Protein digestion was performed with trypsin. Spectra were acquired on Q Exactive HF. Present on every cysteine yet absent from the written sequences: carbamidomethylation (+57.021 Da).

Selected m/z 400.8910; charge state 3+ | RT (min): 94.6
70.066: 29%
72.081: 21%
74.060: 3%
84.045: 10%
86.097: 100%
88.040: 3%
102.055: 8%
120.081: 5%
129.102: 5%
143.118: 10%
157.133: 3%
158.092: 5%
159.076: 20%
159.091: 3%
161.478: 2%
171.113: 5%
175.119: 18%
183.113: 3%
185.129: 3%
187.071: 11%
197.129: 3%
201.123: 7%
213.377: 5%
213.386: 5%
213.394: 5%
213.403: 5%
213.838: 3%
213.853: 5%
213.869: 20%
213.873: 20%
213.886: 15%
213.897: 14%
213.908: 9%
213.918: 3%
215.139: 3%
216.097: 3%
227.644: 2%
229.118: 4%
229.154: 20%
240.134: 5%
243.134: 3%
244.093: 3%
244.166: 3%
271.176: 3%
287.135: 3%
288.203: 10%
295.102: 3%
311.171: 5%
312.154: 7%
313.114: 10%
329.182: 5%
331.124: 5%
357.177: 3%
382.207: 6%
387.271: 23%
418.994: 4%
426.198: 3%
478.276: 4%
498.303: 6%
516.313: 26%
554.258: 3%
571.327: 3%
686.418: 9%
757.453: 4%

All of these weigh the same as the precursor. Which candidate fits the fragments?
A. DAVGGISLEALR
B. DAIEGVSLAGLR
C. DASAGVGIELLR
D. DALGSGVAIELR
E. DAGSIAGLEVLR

DAGSIAGLEVLR, labeled E.

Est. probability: 99%
Peak annotations:
ion	m/z
y1 +R	175.12
y2 +L	288.20
y3 +V	387.27
y4 +E	516.31
y6 +GL	686.42
y7 +A	757.45
b2 +DA	187.07
b3 +G	244.09
b4 +S	331.12
y1-NH3	158.09
y2-NH3	271.18
y4-H2O	498.30
b4-H2O	313.11
b5-H2O	426.20
b7-H2O	554.26
a1	88.04
a2	159.08
a3	216.10
int. GL-CO	143.12
int. IA-CO	157.13
int. GL	171.11
int. SI-H2O	183.11
int. IA	185.13
int. SI	201.12
int. LE-CO	215.14
int. EV	229.12
int. LE	243.13
int. AGSI	329.18
Imm-V	72.08
Imm-E-H2O	84.05
Imm-L/I	86.10
Imm-E	102.06